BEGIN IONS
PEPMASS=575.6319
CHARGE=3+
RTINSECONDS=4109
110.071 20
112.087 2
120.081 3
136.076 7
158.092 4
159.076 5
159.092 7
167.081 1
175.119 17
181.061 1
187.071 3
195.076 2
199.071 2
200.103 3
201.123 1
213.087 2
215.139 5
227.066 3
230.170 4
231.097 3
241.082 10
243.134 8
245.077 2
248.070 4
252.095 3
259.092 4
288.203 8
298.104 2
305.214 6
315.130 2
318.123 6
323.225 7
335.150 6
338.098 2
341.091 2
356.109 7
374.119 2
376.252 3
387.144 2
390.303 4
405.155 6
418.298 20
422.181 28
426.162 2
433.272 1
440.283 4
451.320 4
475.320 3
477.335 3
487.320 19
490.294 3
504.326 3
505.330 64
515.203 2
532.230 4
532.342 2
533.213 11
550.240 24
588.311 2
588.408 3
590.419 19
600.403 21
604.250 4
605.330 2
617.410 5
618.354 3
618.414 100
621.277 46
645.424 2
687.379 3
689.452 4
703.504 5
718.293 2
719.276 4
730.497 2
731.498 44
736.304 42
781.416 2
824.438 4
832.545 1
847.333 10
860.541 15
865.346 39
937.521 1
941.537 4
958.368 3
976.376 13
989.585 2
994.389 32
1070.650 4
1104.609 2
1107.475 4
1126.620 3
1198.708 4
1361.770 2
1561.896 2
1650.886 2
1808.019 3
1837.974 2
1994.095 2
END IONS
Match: [TMTpro]-LSLLEEDAQSC[Carbamidomethyl]R
Confidence: 0.99
Modifications: a TMTpro tag on the N-terminus and carbamidomethylation on C11; Chemical formula: C65[13C]7H122N18[15N]2O26S; Calculated monoisotopic mass: 1723.8735 Da; Intensity explained: 81%; Protein match: MMS19 nucleotide excision repair protein (Mms19, M0R6T4); Protein's organism: Rattus norvegicus; Neutral mass: 1723.874 Da; Residues whose order the peaks leave open: none
Peak labels: immonium R-NH3 at 112.09 | y1-NH3 at 158.09 | int DA-CO at 159.08 | y1 at 175.12 | int DA at 187.07 | int AQ at 200.10 | int SL at 201.12 | int LE-CO at 215.14 | int ED-H2O at 227.07 | int EE-CO at 231.10 | int EE-H2O at 241.08 | int LE at 243.13 | int ED at 245.08 | int SC[Carbamidomethyl] at 248.07 | int EE at 259.09 | intact tag at 305.21 | int DAQ at 315.13 | y2-NH3 at 318.12 | y2 at 335.15 | int EED-H2O at 356.11 | int EED at 374.12 | a1 at 390.30 | y3-NH3 at 405.16 | b1 at 418.30 | y3 at 422.18 | a2 at 477.34 | b2-H2O at 487.32 | b2 at 505.33 | y4-H2O at 532.23 | y4-NH3 at 533.21 | y4 at 550.24 | a3 at 590.42 | b3-H2O at 600.40 | y5-NH3 at 604.25 | b3 at 618.41 | y5 at 621.28 | a4 at 703.50 | y6-H2O at 718.29 | y6-NH3 at 719.28 | b4 at 731.50 | y6 at 736.30 | a5 at 832.55 | y7-H2O at 847.33 | b5 at 860.54 | y7 at 865.35 | y8-H2O at 976.38 | b6 at 989.59 | y8 at 994.39 | b7 at 1104.61 | y9 at 1107.48

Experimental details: Species of origin: Rattus norvegicus. Recorded for this sample: material: hippocampus; time: young adult (8 weeks old at start); tmt mix: ethanol gavage and water gavage rats; fraction: 22. The digesting enzyme was trypsin. Spectra were acquired on Q Exactive HF.